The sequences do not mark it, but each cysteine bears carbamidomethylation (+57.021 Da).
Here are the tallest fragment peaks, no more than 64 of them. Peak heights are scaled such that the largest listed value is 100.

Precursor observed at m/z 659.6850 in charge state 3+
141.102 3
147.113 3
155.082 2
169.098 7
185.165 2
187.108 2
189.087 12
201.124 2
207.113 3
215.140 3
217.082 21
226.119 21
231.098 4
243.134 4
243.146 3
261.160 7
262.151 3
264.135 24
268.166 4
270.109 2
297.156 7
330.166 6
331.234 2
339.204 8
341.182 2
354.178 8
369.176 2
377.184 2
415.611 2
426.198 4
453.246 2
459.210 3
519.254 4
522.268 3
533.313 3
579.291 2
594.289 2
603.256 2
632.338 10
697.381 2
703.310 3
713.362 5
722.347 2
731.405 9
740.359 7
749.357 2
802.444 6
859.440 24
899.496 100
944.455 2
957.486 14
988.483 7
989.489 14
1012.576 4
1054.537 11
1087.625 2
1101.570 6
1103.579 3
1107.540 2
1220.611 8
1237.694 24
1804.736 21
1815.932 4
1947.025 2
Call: EASVGPAQPQLPAVLQESR
Probability: 0.90
Modifications: none | Elemental formula: C85H141N25O29 | Calculated monoisotopic mass: 1976.0327 Da | Precursor error: +0.2 ppm | Matched intensity: 48% | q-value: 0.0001 | Organism: Mus musculus | Observed mass: 1976.033 Da
Matched peaks:
y2: 262.15
y4: 519.25
y5: 632.34
y6: 731.41
y7: 802.44
y8: 899.50
y9: 1012.58
y11: 1237.69
b8: 740.36
b3-H2O: 270.11
b4-H2O: 369.18
b5-H2O: 426.20
b7-H2O: 594.29
b8-H2O: 722.35
internal GPA: 226.12
internal PAV: 268.17
internal PAQ: 297.16
internal PQL: 339.20
internal SVGP: 341.18
internal QPQ: 354.18
internal PAQPQ: 522.27

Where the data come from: The analysed material came from Mus musculus. Sample conditions: material: RNA pull-down eluate from differentiated neuronal cell lysate; extract: desthiobiotinylated RNA affinity purification. Protein digestion was performed with trypsin. MS/MS acquired on Q Exactive HF. The software merged each recognised isotope cluster into one peak at charge 1.